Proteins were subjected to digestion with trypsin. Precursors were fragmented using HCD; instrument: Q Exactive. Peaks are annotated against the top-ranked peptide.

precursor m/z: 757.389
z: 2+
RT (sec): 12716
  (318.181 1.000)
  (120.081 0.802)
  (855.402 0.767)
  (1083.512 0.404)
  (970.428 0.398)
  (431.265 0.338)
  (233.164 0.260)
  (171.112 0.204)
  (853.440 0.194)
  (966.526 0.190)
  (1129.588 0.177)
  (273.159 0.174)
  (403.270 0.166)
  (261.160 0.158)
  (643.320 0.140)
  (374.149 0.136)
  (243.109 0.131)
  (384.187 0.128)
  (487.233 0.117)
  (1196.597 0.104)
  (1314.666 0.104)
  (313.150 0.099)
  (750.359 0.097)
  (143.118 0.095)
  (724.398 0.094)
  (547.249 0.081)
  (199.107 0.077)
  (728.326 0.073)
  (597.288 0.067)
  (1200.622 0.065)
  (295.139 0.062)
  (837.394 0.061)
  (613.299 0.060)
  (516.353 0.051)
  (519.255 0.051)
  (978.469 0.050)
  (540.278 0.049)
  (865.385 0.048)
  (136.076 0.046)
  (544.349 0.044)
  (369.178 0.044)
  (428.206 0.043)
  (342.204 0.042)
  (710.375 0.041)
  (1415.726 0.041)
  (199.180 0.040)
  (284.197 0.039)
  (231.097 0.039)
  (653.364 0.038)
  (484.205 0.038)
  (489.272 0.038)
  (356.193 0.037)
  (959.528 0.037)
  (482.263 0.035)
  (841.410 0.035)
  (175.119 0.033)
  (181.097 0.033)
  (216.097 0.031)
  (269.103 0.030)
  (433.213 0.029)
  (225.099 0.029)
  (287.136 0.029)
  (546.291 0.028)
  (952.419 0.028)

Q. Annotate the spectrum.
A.
ion	m/z
y2 +HS	243.109
y3 +M	374.149
y4 +I	487.233
y6 +GV	643.320
y8 +PD	855.402
y8^2	428.206
y9 +D	970.428
y10 +I	1083.512
y11 +I	1196.597
b2 +GL	171.112
b3 +F	318.181
b4 +I	431.265
b5 +I	544.349
y2-18	225.099
y8-18	837.394
y9-18	952.419
b8-18	853.440
a2	143.118
a4	403.270
a5	516.353
internal-LF-28	233.164
internal-LF	261.160
internal-IID	342.204
internal-PDGV	369.178
internal-PDGVI	482.263
internal-FIID	489.272
internal-PDGVIM	613.299
immonium F	120.081

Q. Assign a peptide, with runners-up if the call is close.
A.
  GLFIIDPDGVIMHS (high)